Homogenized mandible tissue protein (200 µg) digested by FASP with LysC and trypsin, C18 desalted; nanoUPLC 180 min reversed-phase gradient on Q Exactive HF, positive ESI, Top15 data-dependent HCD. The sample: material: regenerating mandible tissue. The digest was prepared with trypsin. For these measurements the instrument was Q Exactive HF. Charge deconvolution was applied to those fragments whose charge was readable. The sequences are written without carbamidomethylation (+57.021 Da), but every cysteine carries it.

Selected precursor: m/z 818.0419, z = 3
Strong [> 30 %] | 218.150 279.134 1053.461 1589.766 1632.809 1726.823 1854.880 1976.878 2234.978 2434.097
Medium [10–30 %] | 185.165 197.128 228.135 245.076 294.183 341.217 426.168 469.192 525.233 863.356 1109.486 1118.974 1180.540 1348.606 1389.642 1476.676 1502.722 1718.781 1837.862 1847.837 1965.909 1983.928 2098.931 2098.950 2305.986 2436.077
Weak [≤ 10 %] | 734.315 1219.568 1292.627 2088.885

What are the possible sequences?
#1 (pyro)-QLEDEQHSLREQLEEEEEAK (firm)

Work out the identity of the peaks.
m/z 218.15: y2
m/z 734.32: y6
m/z 1389.64: y11
m/z 1502.72: y12
m/z 1726.82: y14
m/z 1854.88: y15
m/z 1983.93: y16
m/z 2098.95: y17
m/z 469.19: b4
m/z 863.36: b7
m/z 1219.57: b10
m/z 1348.61: b11
m/z 1476.68: b12
m/z 1589.77: b13
m/z 1718.78: b14
m/z 1847.84: b15
m/z 1976.88: b16
m/z 1053.46: b17²⁺
m/z 2234.98: b18
m/z 2305.99: b19
m/z 1837.86: y15-NH3
m/z 1965.91: y16-H2O
m/z 2088.89: b17-NH3
m/z 1109.49: b18-NH3²⁺
m/z 197.13: a2
m/z 245.08: int ED